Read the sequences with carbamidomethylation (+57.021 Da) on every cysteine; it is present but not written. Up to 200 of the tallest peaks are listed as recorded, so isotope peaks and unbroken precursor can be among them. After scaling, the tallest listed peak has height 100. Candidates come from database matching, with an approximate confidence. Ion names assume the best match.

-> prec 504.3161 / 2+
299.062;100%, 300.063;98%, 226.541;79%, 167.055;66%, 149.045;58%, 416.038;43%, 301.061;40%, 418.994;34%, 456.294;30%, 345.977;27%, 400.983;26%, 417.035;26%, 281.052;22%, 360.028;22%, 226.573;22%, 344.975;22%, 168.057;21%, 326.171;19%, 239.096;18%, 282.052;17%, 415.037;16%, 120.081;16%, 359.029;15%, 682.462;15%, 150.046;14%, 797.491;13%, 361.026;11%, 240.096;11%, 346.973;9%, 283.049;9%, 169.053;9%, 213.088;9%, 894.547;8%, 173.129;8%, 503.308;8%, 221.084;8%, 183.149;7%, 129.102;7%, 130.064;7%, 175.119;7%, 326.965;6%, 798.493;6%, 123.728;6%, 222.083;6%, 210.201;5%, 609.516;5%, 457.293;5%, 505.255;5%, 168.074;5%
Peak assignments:
| m/z | ion |
|---|---|
| 175.12 | y1 |
| 456.29 | y4 |
| 682.46 | y6 |
| 797.49 | y7 |
| 894.55 | y8 |
| 326.17 | b3 |
| 183.15 | a2 |
| 457.29 | y4 isotope |
| 798.49 | y7 isotope |
Matches:
  LPDLIPLAR - highly likely
Modifications: none; Molecular formula: C47H82N12O12; Calculated mass: 1006.6175 Da; Intensity explained: 11%; Precursor neutral mass: 1006.618 Da; Residues the ladder does not order: P6-A8

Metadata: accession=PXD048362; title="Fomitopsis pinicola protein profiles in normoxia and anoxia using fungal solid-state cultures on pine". This sample is of Fomitopsis pinicola origin. Proteins were digested with trypsin. Mass spectrometer: Orbitrap Exploris 480.